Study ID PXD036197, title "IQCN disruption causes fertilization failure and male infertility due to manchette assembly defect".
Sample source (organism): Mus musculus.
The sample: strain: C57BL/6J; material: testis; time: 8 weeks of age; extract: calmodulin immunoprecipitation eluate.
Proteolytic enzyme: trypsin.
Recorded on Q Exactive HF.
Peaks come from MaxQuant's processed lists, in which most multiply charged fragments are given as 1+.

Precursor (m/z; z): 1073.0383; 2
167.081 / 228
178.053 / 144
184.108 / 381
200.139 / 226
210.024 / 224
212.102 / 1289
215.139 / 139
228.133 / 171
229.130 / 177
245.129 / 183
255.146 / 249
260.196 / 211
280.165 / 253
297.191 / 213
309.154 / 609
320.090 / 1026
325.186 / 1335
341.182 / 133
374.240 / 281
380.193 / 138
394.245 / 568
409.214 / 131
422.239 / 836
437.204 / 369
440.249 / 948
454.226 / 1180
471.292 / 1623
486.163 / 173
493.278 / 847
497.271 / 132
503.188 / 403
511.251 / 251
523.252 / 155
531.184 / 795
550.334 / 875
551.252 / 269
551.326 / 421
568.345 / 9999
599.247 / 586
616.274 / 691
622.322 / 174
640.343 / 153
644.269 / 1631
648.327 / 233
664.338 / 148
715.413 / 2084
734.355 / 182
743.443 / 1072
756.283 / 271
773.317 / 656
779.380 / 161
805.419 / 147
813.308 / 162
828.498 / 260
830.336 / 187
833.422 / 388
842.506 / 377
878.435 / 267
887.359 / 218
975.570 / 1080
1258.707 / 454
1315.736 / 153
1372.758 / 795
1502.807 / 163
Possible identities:
#1 C[+47.9847]PAPNLEGGPSVFIFPPNIK: 0.85
Mods: trioxidation on C1; Monoisotopic mass: 2144.0612 Da; Measured neutral mass: 2144.062 Da; Residues whose order the peaks leave open: C1-A3, P4-N5, P10-V12, I19-K20
Peaks accounted for: {"y2 +IK": 260.20, "y3 +N": 374.24, "y4 +P": 471.29, "y5 +P": 568.35, "y6 +F": 715.41, "y7 +I": 828.50, "y8 +F": 975.57, "y11 +PSV": 1258.71, "y12 +G": 1315.74, "y13 +G": 1372.76, "b3 +C[+47.9847]PA": 320.09, "b5 +PN": 531.18, "b6 +L": 644.27, "b7 +E": 773.32, "b8 +G": 830.34, "b9 +G": 887.36, "y5-NH3": 551.33, "b7-NH3": 756.28, "b8-NH3": 813.31, "a5": 503.19, "a6": 616.27, "int. PN-CO": 184.11, "int. NL-CO": 200.14, "int. PN": 212.10, "int. NL": 228.13, "int. FP": 245.13, "int. PPN": 309.15, "int. PNL": 325.19, "int. GPSV": 341.18, "int. PAPN": 380.19, "int. PPNI": 422.24, "int. PNLE": 454.23, "int. PAPNL": 493.28, "int. PNLEG": 511.25, "int. PAPNLE": 622.32}